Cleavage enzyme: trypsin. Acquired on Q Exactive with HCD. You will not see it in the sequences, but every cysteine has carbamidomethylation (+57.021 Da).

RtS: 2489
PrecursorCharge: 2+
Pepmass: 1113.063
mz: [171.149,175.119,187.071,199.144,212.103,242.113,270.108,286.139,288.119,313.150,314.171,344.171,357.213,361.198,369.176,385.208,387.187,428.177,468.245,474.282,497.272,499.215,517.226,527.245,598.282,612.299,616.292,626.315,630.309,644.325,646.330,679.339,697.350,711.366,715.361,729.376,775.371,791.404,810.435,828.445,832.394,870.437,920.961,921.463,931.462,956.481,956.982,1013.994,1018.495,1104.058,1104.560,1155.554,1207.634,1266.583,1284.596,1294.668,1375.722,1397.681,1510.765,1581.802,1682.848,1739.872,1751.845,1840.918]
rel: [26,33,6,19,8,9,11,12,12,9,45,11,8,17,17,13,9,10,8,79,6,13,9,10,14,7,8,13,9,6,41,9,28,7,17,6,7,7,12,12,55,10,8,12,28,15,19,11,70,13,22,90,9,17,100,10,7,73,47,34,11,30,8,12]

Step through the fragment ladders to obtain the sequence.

The neutral mass calculated from the precursor m/z 1113.063 and charge 2+ is 2224.111 Da.

Beginning at water plus a proton (19.018), read the y ions from the C-terminus:
y1 175.119: +156.101 = R
y2 361.198: +186.079 = W
y3 474.282: +113.084 = L/I
y5 646.330: +172.048 = a gap (could be D + G, in either order)
y6 775.371: +129.041 = E
y7 832.394: +57.023 = G
y8 931.462: +99.068 = V
y9 1018.495: +87.033 = S
y10 1155.554: +137.059 = H
y11 1284.596: +129.042 = E
y12 1397.681: +113.085 = L/I
y13 1510.765: +113.084 = L/I
y14 1581.802: +71.037 = A
y15 1682.848: +101.046 = T
y16 1739.872: +57.024 = G
y17 1840.918: +101.046 = T
From the end of the y ladder to the whole peptide (MH+): 384.20 = a gap, not read here

Starting from a proton (1.007), the b series reads from the N-terminus:
b2 199.144: +198.137 = a gap consistent with V + V
b3 314.171: +115.027 = D
b4 385.208: +71.037 = A
b? 644.325: +259.117 = a gap (could be C(+57.02) + V, or K + M, or M + Q, in either order)
b? 715.361: +71.036 = A
b? 828.445: +113.084 = L/I
b? 1207.634: +379.189 = a gap, not read here
b? 1294.668: +87.034 = S
b? 1751.845: +457.177 = a gap, not read here
From the last b ion to the whole peptide (MH+, less water): 455.26 = a gap, not read here

These steps get as far as [198.137 Da]DATGTALLEHSVGE[172.048 Da]LWR, leaving the gaps open. Any L could be I.

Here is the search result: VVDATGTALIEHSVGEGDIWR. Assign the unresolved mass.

VV accounts for the 198.137 gap (calc. 198.137).
GD accounts for the 172.048 gap (calc. 172.048).
Its calculated mass is 2224.112 Da, and the precursor gives 2224.111.

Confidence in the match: almost certain
Identified fragments: y11 (1284.596), y10 (1155.554), y3 (474.282), y12 (1397.681), y9 (1018.495), y7 (832.394), y13 (1510.765), b3 (314.171), y5 (646.330), y14 (1581.802), y1 (175.119), y16 (1739.872), y8 (931.462), b8-H2O (697.350), a2 (171.149), prec-NH3++ (1104.560), b2 (199.144), y18++ isotope (956.982), y2 (361.198), y11-H2O (1266.583), b8 (715.361), y18++ (956.481), prec-H2O++ (1104.058), b4 (385.208), b7-H2O (626.315), b9 (828.445), b9-H2O (810.435), y17 (1840.918), VDA internal (286.139), y17++ isotope (921.463), DAT internal (288.119), y15 (1682.848), y19++ (1013.994), y2-NH3 (344.171), DAT-H2O internal (270.108), y16++ (870.437), b13 (1294.668), b12 (1207.634), VDAT internal (387.187), y17++ (920.961), b5-H2O (468.245), a4 (357.213), b18 (1751.845), y6 (775.371), y14++ (791.404), b14-H2O (1375.722), DA internal (187.071), b7 (644.325)